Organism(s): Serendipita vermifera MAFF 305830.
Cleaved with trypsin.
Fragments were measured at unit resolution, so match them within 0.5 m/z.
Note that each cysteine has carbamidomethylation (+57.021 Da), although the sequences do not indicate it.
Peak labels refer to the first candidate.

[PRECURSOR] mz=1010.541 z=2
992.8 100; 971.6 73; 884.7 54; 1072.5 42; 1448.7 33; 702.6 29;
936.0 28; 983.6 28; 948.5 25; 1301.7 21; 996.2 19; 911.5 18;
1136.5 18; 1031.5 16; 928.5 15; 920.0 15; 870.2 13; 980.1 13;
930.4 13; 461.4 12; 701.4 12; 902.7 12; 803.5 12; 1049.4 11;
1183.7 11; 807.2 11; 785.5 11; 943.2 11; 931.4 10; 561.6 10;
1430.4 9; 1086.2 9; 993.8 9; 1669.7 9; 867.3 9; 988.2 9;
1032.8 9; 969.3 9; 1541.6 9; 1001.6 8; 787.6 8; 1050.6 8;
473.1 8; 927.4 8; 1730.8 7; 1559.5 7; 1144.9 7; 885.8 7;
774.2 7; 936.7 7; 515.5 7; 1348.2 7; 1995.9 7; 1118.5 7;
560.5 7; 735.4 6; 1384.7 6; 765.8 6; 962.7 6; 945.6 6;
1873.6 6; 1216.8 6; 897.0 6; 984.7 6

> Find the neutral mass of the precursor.
The value is 2019.067 Da, the product of (m/z − 1.00728) and 2.

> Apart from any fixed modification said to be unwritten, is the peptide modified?
Nope.

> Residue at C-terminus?
That is lysine (K).

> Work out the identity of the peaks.
* 461.4 = y4
* 473.1 = a5
* 560.5 = y5
* 701.4 = b7-H2O
* 787.6 = y7
* 803.5 = b8-NH3
* 884.7 = y8
* 885.8 = y8 iso1
* 902.7 = y17-H2O^2
* 911.5 = y17^2
* 930.4 = b9-H2O
* 948.5 = b9
* 971.6 = y9
* 1001.6 = prec-H2O^2
* 1031.5 = b10-H2O
* 1049.4 = b10
* 1072.5 = y10
* 1118.5 = b11-H2O
* 1136.5 = b11
* 1183.7 = y11-NH3
* 1301.7 = y12
* 1448.7 = y13
* 1669.7 = b16-H2O

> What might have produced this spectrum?
VVSNTAFTQTSPNLVQSVK
Match confidence: 99%

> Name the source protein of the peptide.
Amidohydrolase-related domain-containing protein (M408DRAFT_328214, A0A0C3B1I6), residues 132 to 150.

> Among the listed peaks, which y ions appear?
y4, y5, y7, y8, y9, y10, y12, y13 and y17.

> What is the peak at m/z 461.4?
What appears at m/z 461.4 is y4, namely the last 4 residues (QSVK), charge 1+.